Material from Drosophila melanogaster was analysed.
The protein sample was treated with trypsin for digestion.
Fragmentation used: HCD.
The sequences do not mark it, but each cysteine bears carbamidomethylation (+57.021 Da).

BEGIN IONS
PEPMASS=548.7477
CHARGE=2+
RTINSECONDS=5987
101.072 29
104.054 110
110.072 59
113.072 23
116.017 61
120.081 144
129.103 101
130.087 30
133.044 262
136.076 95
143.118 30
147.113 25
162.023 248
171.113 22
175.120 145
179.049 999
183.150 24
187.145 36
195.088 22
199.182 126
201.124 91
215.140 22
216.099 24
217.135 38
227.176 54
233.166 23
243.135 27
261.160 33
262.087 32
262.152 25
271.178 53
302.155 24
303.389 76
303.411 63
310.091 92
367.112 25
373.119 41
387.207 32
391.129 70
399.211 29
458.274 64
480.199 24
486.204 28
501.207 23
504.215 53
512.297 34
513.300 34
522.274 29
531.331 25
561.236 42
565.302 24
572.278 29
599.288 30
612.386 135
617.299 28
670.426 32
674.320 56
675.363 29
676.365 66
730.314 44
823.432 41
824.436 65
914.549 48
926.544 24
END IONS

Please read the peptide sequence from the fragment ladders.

Converting the precursor at m/z 548.7477 (2+) to neutral mass gives 1095.481 Da.

y ions: C-terminus first, starting mass water plus a proton (19.018):
y1 179.049: +160.031 = C(+57.02)
y2 310.091: +131.042 = M
y3 367.112: +57.021 = G
y4 480.199: +113.087 = L/I
End of the y ladder to MH+: 616.29 = residues not identified by this step

The b series goes from the N-terminus, and its starting value is a proton (1.007):
b2 227.176: +226.169 = tentatively L/I + L/I
b3 387.207: +160.031 = C(+57.02)
b5 617.299: +230.092 = a mass that would fit E + T, or M + V

The steps fix [226.169]C[230.092]LGMC, where a mass stands for residues that they leave open. Mass does not tell L from I, so L stands for either.

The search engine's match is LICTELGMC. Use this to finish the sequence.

LI accounts for the 226.169 gap (calc. 226.168).
TE accounts for the 230.092 gap (calc. 230.090).
Calculated mass 1095.476 Da; observed 1095.481 Da.

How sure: firm
Fragment matches:
| m/z | ion |
|---|---|
| 179.049 | y(1) |
| 133.044 | Imm-C(cam) |
| 199.182 | a(2) |
| 104.054 | Imm-M |
| 310.091 | y(2) |
| 391.129 | internal CTE |
| 227.176 | b(2) |
| 504.215 | internal ICTE |
| 373.119 | internal CTE-H2O |
| 387.207 | b(3) |
| 599.288 | b(5)-H2O |
| 617.299 | b(5) |
| 367.112 | y(3) |
| 480.199 | y(4) |
| 302.155 | internal LGM |